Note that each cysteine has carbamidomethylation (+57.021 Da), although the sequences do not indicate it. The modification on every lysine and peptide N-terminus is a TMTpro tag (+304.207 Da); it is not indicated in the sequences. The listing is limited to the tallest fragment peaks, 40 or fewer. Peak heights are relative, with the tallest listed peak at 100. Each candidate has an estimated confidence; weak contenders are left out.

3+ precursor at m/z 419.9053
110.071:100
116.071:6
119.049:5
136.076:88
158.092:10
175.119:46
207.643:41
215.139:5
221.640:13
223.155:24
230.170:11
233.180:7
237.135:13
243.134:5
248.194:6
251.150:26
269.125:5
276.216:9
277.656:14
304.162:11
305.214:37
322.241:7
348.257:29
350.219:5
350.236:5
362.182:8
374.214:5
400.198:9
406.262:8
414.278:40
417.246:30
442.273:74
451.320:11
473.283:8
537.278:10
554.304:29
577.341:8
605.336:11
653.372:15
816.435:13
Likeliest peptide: HYVHLER (very strong)
Modifications: only the fixed ones | Calculated mass: 1256.6950 Da | Precursor mass error: -0.8 ppm | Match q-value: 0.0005 | Taxon: Mus musculus | Stretches of unproven order: none
Ion assignments: imm H 110.07; imm Y 136.08; b1 442.27; y1 175.12; a1 414.28; intact tag 305.21; y3 417.25; y4 554.30; int. HL 251.15; int. HL-CO 223.16; y5 653.37; y4++ 277.66; int. VH 237.14; y6 816.44; b1++ 221.64; b2 605.34; y2 304.16; y4-NH3 537.28; y1-NH3 158.09; int. YVH 400.20; a2 577.34; int. VHL 350.22; int. LE 243.13; int. LE-CO 215.14

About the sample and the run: This sample is of Mus musculus origin. Mouse liver proteins digested with trypsin, peptides labelled with TMTpro 16-plex, pooled 1:1 across channels, C18 SPE; Orbitrap Eclipse LC-MS with hrMS2, SPS-MS3 or RTS-MS3 acquisition, with or without FAIMS. Cleavage enzyme: trypsin. Instrument and fragmentation method: Orbitrap Eclipse, HCD.